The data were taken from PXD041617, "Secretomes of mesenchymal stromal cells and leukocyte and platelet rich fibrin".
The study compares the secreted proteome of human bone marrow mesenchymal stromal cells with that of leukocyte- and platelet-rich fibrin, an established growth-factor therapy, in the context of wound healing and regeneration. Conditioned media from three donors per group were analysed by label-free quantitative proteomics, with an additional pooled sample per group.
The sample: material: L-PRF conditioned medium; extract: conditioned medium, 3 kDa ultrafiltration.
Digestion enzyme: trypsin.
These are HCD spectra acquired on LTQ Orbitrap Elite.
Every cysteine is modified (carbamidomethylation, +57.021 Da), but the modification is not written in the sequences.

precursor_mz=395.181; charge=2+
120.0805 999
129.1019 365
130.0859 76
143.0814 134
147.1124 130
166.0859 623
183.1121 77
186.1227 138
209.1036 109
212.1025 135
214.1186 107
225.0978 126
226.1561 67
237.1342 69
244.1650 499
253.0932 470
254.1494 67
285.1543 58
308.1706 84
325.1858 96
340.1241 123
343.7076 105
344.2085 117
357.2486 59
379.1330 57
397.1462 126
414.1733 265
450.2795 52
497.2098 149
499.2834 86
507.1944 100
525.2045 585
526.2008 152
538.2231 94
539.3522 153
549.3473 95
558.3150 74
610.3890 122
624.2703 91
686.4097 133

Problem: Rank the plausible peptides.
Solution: DHSGQVF
ID confidence: 0.95

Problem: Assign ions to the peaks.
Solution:
166.09 y1
253.09 b2
340.12 b3
397.15 b4
525.20 b5
624.27 b6
379.13 b4-H2O
507.19 b5-H2O
225.10 a2
497.21 a5
285.15 internal GQV
120.08 immonium F

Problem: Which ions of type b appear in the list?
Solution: b2, b3, b4, b5 and b6.

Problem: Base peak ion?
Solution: Ion: immonium F. m/z: 120.0805. Corresponds to the immonium ion of phenylalanine.